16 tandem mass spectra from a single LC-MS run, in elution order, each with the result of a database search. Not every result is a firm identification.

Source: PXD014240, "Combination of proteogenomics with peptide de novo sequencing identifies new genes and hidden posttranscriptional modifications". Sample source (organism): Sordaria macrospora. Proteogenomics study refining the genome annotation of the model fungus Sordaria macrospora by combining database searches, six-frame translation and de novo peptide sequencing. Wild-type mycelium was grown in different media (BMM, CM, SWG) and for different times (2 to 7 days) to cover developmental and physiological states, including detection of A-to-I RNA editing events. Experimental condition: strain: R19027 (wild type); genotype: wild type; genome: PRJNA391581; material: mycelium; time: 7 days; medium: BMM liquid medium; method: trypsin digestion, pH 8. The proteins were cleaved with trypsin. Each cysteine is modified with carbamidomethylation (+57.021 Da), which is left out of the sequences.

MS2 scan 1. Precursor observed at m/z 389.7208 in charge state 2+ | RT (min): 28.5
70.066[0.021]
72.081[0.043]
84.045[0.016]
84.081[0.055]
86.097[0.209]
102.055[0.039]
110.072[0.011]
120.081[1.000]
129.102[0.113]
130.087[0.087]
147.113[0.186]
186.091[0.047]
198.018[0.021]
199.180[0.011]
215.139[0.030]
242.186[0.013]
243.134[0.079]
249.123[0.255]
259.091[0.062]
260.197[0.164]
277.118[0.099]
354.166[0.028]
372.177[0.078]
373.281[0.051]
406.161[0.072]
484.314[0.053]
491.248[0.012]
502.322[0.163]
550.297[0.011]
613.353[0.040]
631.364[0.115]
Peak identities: nothing assigned
Peptide matches: none found

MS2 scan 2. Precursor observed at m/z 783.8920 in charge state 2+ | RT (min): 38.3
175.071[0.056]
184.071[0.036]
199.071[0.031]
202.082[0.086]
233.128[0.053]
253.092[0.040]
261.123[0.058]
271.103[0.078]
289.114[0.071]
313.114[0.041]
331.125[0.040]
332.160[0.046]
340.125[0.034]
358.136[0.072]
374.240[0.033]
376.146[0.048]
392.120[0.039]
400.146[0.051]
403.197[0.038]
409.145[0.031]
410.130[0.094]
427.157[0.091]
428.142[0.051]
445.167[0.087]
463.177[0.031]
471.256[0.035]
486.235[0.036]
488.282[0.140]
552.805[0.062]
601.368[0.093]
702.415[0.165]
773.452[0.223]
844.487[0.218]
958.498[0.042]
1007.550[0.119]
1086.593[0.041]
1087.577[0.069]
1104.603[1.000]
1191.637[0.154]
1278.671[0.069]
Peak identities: nothing assigned
Peptide matches: no reliable match

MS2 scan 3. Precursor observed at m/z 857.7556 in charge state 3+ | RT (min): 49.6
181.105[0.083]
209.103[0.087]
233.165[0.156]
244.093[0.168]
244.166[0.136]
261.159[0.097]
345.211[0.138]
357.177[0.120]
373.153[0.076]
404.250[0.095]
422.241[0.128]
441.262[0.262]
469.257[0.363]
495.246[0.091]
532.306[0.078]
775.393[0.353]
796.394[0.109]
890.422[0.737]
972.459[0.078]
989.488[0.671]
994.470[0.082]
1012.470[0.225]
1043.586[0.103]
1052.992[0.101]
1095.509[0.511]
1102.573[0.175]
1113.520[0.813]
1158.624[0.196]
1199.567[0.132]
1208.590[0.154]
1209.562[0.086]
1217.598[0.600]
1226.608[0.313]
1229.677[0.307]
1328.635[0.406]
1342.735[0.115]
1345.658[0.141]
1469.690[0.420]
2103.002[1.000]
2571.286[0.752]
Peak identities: nothing assigned
Peptide matches: unassigned

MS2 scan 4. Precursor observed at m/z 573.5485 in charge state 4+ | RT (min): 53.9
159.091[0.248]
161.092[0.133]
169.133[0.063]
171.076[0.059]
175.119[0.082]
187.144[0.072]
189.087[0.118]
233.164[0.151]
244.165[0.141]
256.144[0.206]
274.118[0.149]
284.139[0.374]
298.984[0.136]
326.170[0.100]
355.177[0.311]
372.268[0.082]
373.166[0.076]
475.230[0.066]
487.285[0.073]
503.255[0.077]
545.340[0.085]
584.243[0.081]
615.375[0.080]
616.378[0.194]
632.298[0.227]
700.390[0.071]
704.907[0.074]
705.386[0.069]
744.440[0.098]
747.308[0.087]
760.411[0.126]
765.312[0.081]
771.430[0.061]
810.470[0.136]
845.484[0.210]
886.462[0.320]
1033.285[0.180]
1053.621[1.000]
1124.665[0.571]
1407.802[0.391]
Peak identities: nothing assigned
Peptide matches: unknown

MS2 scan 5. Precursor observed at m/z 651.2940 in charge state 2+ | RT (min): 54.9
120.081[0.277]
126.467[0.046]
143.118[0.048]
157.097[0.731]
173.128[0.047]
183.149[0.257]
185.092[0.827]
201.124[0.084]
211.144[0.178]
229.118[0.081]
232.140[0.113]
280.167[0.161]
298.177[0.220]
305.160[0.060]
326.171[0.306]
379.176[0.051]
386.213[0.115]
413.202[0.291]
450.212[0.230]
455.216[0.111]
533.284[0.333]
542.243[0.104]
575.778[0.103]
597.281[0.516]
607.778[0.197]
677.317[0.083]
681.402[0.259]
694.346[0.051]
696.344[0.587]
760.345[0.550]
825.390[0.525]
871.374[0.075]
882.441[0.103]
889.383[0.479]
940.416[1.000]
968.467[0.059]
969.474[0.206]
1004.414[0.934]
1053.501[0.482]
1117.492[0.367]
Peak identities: nothing assigned
Peptide matches: no peptide assigned

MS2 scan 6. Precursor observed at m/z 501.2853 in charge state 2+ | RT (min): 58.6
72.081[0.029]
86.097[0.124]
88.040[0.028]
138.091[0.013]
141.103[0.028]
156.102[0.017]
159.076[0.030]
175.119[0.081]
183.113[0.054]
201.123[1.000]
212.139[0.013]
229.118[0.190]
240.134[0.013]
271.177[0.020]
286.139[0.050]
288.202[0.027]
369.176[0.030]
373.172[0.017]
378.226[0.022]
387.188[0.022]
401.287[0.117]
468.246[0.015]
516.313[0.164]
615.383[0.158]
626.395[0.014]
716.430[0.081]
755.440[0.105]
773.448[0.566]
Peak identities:
ion	m/z
y1 +R	175.119
y2 +I	288.202
y5 +IVD	615.383
b2 +SI	201.123
b4 +EG	387.188
y2-NH3	271.177
b2-H2O	183.113
b4-H2O	369.176
internal DI	229.118
imm V	72.081
imm L/I	86.097
imm D	88.040
Peptide matches: {"SIEGIVDIR": 0.60, "SIEGVIDIR": 0.05}
The peaks leave doubt about the order of one residue pair.

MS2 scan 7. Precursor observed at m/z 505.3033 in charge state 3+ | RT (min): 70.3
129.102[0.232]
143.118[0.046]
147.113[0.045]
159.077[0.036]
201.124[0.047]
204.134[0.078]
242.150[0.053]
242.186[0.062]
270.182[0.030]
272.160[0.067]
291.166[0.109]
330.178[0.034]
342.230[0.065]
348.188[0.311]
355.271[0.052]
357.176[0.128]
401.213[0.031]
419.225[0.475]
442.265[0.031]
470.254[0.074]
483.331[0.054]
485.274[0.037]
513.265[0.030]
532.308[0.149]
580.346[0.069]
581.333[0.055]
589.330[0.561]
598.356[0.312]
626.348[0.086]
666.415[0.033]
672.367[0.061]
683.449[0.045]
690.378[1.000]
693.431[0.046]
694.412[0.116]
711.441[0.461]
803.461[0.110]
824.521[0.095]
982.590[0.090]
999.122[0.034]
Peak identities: nothing assigned
Peptide matches: not identified

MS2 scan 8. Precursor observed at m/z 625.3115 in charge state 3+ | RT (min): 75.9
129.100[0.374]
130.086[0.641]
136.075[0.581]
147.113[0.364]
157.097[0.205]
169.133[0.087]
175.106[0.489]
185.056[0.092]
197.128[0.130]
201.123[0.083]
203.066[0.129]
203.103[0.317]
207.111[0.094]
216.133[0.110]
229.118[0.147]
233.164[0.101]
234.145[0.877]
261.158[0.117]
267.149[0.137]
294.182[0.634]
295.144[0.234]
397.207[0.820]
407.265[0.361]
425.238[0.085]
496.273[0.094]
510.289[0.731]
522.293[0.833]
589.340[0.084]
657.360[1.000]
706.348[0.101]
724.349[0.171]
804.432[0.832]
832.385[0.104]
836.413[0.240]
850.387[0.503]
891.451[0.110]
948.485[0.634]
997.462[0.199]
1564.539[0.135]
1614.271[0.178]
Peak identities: nothing assigned
Peptide matches: no peptide assigned

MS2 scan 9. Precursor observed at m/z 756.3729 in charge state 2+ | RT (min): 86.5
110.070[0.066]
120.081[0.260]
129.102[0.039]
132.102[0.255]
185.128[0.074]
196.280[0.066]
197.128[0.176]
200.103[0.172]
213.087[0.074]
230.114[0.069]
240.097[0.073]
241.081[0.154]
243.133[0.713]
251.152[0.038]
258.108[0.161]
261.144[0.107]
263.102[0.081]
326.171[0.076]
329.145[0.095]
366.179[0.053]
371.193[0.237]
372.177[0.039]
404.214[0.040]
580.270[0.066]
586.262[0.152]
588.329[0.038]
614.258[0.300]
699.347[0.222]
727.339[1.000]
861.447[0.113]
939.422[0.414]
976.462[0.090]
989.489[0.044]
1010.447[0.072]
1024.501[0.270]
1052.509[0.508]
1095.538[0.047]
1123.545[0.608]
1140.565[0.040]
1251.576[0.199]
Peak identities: nothing assigned
Peptide matches: unidentified

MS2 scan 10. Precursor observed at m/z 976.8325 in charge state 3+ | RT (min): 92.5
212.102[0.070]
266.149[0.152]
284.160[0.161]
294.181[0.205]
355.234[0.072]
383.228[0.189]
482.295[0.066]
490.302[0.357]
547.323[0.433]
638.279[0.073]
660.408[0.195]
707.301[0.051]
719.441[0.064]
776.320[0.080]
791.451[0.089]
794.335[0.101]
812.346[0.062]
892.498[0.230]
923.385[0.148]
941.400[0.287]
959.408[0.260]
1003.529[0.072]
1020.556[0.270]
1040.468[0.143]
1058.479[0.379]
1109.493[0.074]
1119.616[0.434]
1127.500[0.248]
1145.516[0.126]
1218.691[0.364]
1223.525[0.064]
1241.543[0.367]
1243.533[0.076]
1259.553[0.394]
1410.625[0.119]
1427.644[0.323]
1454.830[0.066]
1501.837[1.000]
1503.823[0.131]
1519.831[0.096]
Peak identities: nothing assigned
Peptide matches: unassigned

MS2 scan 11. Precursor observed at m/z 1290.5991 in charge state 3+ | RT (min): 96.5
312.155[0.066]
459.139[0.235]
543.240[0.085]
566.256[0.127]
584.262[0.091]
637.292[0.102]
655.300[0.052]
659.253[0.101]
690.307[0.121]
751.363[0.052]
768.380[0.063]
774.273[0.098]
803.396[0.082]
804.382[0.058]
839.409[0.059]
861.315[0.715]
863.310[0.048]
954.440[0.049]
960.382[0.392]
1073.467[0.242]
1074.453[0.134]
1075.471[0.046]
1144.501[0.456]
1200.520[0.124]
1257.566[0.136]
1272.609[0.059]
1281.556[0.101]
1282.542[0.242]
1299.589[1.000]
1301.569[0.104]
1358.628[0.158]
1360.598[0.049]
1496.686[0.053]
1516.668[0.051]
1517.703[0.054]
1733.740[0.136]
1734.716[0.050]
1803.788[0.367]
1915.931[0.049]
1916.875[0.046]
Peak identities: nothing assigned
Peptide matches: no peptide assigned

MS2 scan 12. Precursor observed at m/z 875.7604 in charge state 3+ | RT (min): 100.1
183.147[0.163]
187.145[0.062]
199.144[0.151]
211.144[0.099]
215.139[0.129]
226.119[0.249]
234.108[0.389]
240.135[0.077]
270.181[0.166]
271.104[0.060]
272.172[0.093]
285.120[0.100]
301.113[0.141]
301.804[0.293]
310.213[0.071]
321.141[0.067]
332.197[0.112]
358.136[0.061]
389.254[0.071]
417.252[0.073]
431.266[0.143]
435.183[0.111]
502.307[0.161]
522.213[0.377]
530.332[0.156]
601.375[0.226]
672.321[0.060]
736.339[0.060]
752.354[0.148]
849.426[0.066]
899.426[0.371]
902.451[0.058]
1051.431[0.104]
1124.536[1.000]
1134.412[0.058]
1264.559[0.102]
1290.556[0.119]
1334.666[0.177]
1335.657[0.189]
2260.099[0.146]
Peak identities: nothing assigned
Peptide matches: no peptide assigned
A peptide near this m/z would explain some peaks: ELSAWDSFDPAAPLPQFGFADNTK, charge 3, m/z 875.41; its peaks: y7 752.354, y8 899.426, b9 1051.431, y10 1124.536, b12 1290.556, y12 1334.666

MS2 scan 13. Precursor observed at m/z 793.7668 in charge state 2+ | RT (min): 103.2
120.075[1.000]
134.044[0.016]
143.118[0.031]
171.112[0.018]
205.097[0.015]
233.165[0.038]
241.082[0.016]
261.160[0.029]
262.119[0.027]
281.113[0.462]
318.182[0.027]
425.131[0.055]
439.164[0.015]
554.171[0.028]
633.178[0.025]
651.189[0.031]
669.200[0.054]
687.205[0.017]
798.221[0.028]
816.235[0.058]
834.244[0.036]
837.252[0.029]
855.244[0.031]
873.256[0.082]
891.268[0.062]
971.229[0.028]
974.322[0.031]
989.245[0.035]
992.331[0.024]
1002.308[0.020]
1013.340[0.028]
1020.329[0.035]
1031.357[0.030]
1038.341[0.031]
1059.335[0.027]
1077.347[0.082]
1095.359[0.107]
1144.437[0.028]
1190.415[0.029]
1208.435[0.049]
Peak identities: nothing assigned
Peptide matches: unknown

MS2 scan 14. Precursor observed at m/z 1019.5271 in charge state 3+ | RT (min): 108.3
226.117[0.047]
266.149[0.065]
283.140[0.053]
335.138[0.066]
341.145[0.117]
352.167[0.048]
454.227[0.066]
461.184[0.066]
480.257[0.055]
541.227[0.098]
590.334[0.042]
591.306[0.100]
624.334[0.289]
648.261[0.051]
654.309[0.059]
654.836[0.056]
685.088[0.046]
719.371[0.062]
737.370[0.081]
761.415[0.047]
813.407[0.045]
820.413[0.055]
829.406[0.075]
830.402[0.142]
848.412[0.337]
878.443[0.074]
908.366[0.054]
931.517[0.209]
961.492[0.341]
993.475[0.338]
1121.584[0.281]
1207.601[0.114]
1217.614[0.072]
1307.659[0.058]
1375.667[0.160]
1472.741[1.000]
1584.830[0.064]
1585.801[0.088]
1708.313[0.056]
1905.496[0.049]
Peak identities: nothing assigned
Peptide matches: unassigned

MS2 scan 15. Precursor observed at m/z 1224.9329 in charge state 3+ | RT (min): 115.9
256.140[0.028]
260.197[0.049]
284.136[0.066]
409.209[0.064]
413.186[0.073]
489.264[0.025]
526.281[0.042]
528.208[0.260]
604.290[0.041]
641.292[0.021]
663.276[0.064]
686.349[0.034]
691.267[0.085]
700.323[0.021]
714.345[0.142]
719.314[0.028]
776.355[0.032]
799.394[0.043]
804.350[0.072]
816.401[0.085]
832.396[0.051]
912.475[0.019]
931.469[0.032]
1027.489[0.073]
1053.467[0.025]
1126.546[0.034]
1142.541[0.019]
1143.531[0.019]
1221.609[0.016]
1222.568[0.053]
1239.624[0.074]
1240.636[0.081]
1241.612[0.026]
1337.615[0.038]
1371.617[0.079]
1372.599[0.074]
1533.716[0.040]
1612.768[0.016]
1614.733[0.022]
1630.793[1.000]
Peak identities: nothing assigned
Peptide matches: none found

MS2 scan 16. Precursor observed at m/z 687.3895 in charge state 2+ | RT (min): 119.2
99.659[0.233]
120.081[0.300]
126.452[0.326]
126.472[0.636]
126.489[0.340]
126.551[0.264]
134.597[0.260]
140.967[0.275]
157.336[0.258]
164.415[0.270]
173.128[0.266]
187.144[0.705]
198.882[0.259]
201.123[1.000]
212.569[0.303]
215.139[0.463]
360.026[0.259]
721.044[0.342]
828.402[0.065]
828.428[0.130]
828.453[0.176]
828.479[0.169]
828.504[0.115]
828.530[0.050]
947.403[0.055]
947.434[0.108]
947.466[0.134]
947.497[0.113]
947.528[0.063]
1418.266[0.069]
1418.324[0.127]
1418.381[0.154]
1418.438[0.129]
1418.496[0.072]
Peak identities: nothing assigned
Peptide matches: no peptide assigned